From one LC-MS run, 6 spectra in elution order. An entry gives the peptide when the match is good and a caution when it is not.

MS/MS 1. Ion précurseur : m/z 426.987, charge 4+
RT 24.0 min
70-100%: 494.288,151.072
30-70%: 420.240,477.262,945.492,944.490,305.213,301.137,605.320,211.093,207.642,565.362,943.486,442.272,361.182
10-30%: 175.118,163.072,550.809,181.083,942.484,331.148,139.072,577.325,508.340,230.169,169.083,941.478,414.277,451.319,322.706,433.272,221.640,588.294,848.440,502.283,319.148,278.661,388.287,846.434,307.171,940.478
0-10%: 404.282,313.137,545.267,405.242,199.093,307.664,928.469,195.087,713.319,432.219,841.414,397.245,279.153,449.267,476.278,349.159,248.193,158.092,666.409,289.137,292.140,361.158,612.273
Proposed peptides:
  (tmtpro)-DGQP(ox)GHK(tmtpro)GER (prob. 0.65)
  (tmtpro)-DGQPGH(ox)K(tmtpro)GER (prob. 0.05)
Annotation, assuming the first:
- 175.12: y1
- 361.18: y3
- 397.25: y4²⁺
- 494.29: y6²⁺
- 550.81: y7²⁺
- 420.24: b1
- 477.26: b2
- 605.32: b3
- 158.09: y1-NH3
- 588.29: b3-NH3
- 449.27: a2
- 577.33: a3
- 305.21: tag ion

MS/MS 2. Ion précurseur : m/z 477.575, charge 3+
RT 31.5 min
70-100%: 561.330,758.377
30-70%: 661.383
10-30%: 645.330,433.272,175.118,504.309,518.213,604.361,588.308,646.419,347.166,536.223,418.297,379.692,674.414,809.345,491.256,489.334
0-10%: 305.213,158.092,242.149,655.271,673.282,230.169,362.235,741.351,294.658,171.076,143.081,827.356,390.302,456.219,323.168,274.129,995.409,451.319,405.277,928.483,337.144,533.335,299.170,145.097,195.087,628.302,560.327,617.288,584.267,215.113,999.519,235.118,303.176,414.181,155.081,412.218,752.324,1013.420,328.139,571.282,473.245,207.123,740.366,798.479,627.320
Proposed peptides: unidentified

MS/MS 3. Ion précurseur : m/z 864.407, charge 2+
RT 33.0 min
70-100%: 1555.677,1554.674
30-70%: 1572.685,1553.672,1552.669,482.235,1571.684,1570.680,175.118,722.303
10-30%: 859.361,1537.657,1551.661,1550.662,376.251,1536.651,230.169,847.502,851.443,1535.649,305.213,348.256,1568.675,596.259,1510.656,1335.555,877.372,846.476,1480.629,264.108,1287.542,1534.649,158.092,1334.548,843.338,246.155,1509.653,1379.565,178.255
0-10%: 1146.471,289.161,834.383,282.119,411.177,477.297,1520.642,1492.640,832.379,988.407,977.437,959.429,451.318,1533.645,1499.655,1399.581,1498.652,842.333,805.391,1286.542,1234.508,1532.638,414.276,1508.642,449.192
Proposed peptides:
  (tmtpro)-ATSGTEH(ox)QFC(cam)GGR (prob. 0.70)
Annotation:
- 175.12: y1
- 289.16: y3
- 449.19: y4
- 596.26: y5
- 877.37: y7
- 376.25: b1
- 477.30: b2
- 851.44: b6
- 158.09: y1-NH3
- 988.41: y8-H2O
- 1146.47: y10-H2O
- 1334.55: y12-H2O
- 348.26: a1
- 305.21: tag ion
- 1335.56: y12-H2O+i

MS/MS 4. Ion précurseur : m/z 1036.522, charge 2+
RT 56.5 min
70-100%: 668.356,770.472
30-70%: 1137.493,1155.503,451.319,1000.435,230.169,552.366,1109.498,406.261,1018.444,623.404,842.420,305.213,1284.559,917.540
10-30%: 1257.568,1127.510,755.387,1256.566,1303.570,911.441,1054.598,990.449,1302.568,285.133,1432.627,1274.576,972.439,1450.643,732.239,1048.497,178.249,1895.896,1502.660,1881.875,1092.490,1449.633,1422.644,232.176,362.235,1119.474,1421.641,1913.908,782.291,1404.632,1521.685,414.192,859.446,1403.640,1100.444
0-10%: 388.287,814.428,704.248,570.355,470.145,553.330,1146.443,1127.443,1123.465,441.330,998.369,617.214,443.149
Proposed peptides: unassigned

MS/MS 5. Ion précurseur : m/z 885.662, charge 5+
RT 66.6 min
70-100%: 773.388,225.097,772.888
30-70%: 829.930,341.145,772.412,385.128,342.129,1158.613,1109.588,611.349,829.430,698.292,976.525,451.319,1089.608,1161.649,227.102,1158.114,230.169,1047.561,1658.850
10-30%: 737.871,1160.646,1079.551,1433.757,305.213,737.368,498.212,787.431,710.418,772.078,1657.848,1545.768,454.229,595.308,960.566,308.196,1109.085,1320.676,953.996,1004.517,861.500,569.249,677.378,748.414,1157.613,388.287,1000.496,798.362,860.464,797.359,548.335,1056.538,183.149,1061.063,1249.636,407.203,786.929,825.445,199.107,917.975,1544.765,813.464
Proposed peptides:
  SHC(cam)IAEVEK(tmtpro)DAIPENLPPLTADFAEDK(tmtpro)DVC(cam)K(tmtpro) (prob. 0.99)
Annotation:
- 451.32: y1
- 611.35: y2
- 710.42: y3
- 825.45: y4
- 786.93: y8²⁺
- 860.46: y9²⁺
- 917.98: y10²⁺
- 1109.09: y14²⁺
- 1157.61: y15²⁺
- 772.08: y15³⁺
- 225.10: b2
- 385.13: b3
- 498.21: b4
- 569.25: b5
- 698.29: b6
- 797.36: b7
- 737.37: b10²⁺
- 1544.77: b11
- 772.89: b11²⁺
- 1657.85: b12
- 829.43: b12²⁺
- 308.20: internal-LPP
- 341.15: internal-PEN
- 454.23: internal-IPEN
- 595.31: internal-PPLTAD
- 677.38: internal-EK(tmtpro)D
- 748.41: internal-EK(tmtpro)DA
- 305.21: tag ion
- 737.87: b10²⁺+i
- 772.41: y15³⁺+i
- 773.39: b11²⁺+i
- 787.43: y8²⁺+i
- 798.36: b7+i
- 829.93: b12²⁺+i
- 1109.59: y14²⁺+i
- 1158.11: y15²⁺+i
- 1158.61: y15²⁺+2i
- 1545.77: b11+i
- 1658.85: b12+i

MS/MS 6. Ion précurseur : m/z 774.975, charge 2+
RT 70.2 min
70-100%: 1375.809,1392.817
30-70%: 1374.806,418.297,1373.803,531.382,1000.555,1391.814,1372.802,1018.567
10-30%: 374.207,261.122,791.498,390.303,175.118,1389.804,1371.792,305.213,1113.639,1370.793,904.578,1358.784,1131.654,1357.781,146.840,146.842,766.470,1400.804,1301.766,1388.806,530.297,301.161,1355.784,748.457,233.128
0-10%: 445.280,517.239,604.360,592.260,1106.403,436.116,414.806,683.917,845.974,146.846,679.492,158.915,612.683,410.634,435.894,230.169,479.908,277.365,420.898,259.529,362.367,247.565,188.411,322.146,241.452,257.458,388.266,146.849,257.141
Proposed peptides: none found

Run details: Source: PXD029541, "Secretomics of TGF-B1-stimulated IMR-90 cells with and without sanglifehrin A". organism=Homo sapiens. The study asks whether the natural product sanglifehrin A, which targets the collagen chaperone cyclophilin B, reduces collagen secretion by activated myofibroblasts. The secreted proteins of TGF-beta1-stimulated IMR-90 lung fibroblasts, with and without sanglifehrin A, were profiled by TMT-labelled quantitative proteomics. Each run holds a fraction of one multiplexed pool. The sample: strain: IMR-90; material: lung fibroblast culture supernatant (secretome); method: TMT multiplexed, Orbitrap Fusion Lumos; extract: tryptic peptides. Protease: trypsin.